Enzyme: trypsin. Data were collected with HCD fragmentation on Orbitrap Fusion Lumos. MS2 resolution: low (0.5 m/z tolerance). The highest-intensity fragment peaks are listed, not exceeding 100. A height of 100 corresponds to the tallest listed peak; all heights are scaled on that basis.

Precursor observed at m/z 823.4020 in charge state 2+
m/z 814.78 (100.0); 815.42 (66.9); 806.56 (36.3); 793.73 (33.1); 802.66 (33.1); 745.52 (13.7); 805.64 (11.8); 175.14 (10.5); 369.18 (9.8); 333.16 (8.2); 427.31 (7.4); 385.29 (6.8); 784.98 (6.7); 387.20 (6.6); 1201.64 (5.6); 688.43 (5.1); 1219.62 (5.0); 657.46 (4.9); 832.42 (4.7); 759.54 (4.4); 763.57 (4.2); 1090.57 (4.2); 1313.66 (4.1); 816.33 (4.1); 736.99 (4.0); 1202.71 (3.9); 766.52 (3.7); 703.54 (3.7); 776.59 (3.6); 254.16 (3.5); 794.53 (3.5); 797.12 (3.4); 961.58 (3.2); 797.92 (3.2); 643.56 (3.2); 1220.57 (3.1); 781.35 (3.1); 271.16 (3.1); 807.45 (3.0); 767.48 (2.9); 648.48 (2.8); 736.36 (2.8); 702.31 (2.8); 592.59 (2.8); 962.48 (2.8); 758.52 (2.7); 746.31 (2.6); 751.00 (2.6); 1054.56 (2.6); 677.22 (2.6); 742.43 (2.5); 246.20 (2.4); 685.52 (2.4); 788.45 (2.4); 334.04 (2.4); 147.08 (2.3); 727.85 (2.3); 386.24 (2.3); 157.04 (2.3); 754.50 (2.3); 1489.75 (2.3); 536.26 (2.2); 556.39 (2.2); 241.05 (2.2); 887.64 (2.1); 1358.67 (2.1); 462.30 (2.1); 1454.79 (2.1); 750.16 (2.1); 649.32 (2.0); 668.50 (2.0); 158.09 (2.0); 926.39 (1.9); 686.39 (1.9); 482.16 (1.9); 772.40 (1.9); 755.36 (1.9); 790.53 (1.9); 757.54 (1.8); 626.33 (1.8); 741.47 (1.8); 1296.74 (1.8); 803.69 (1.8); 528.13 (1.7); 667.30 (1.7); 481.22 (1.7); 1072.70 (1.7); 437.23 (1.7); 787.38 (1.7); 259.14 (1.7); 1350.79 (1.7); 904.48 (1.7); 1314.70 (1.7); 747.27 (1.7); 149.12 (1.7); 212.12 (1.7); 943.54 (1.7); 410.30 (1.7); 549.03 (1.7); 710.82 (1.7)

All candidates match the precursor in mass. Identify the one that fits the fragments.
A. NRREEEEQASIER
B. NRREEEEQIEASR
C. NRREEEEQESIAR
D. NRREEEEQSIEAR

NRREEEEQIEASR, choice B.

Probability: 0.99
Peak identities:
175.14  y1
254.16  b2-17
271.16  b2
333.16  y3
410.30  b3-17
427.31  b3
462.30  y4
556.39  b4
688.43  y11^2+
703.54  y6
766.52  y12^2+
814.78  precursor-18^2+
832.42  y7
961.58  y8
1054.56  b8-17
1090.57  y9
1201.64  y10-18
1202.71  y10-18 isotope
1219.62  y10
1220.57  y10 isotope
1313.66  b10
1314.70  b10 isotope
1358.67  y11-17
1454.79  b12-17